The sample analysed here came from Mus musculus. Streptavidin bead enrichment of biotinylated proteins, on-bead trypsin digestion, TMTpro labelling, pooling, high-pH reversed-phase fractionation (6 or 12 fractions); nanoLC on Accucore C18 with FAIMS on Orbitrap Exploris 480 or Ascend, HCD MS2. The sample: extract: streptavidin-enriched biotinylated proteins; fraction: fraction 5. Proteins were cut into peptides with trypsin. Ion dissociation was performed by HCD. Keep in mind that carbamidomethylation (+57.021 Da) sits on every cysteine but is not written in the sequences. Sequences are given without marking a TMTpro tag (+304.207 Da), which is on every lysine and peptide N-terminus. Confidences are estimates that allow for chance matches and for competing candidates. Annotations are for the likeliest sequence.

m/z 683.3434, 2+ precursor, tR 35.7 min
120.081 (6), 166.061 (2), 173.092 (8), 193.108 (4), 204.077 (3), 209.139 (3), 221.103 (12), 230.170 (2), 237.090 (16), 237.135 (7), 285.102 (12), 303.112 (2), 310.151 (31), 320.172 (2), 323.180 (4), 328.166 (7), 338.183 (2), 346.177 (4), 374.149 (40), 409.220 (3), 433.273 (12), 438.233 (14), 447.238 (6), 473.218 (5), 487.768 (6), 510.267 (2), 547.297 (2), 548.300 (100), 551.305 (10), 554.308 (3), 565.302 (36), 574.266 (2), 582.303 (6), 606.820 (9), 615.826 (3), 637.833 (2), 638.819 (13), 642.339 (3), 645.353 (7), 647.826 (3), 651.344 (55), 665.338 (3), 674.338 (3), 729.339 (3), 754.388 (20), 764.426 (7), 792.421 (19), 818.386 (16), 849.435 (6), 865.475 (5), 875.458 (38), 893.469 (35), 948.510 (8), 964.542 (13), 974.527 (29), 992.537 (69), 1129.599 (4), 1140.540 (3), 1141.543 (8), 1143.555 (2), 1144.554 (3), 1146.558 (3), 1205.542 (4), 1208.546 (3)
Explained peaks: 237.090 (y2), 374.149 (y3), 473.218 (y4), 574.266 (y5), 818.386 (y7), 433.273 (b1), 548.300 (b2), 645.353 (b3), 792.421 (b4), 893.469 (b5), 992.537 (b6), 1129.599 (b7), 565.302 (b7(2+)), 638.819 (b8(2+)), 173.092 (y2-CH4SO), 310.151 (y3-CH4SO), 409.220 (y4-CH4SO), 510.267 (y5-CH4SO), 754.388 (y7-CH4SO), 875.458 (b5-H2O), 974.527 (b6-H2O), 764.426 (a4), 865.475 (a5), 964.542 (a6), 651.344 (parent-CH4SO(2+)), 674.338 (parent-H2O(2+)), 209.139 (internal-VH-CO), 237.135 (internal-VH), 285.102 (internal-HM[Oxidation]), 320.172 (internal-TVH-H2O), 328.166 (internal-PFT-H2O), 338.183 (internal-TVH), 346.177 (internal-PFT), 582.303 (internal-PFTVH), 729.339 (internal-PFTVHM[Oxidation]), 120.081 (imm F)
Leading candidate: QDPFTVHM[Oxidation]A, 99%
Modifications: oxidation on M8
Chemical formula: C54[13C]7H93N13[15N]2O18S
Calculated mass: 1364.6719 Da
Cleavages seen: 8 of 8
Protein: V-type proton ATPase subunit H (Atp6v1h, Q8BVE3)
Protein positions: 133-141
Species: Mus musculus
Neutral mass: 1364.672 Da
Residues the ladder does not order: none